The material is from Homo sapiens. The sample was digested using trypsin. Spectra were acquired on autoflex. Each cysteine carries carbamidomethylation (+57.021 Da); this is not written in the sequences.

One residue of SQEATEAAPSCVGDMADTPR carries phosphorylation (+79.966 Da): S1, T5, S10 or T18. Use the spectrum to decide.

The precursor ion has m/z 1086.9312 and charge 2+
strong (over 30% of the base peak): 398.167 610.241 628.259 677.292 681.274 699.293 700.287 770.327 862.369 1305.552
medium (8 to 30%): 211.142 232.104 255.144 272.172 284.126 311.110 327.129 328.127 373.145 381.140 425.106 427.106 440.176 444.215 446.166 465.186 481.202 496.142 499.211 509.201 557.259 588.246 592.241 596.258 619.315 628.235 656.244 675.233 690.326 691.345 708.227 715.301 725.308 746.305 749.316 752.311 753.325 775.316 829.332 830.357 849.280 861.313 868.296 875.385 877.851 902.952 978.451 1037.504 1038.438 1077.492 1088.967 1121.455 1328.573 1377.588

S1 fits b3 at 425.106 and b4 at 496.142; the alternative, T5, fails to. The assignment to S1 agrees with b3 at 425.106, b8 at 868.296 and y12 at 1305.552, while the assignment to S10 does not. Agreement with b3 at 425.106, y8 at 862.369 and y12 at 1305.552 is found for S1 but not for T18. The position is S1, as in S(+79.97)QEATEAAPSCVGDMADTPR.

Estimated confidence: confident
Ions assigned: y2-NH3 (255.144) | y2 (272.172) | b3-H3PO4 (327.129) | b4-H3PO4 (398.167) | b3 (425.106) | b4 (496.142) | b5-H3PO4 (499.211) | b6-H3PO4 (628.259) | y6 (690.326) | b7-H3PO4 (699.293) | b6-H2O (708.227) | y14-H2O 2+ (715.301) | b8-H3PO4 (770.327) | y16-H2O 2+ (830.357) | y8 (862.369) | b8 (868.296) | y10 (1121.455) | y12 (1305.552)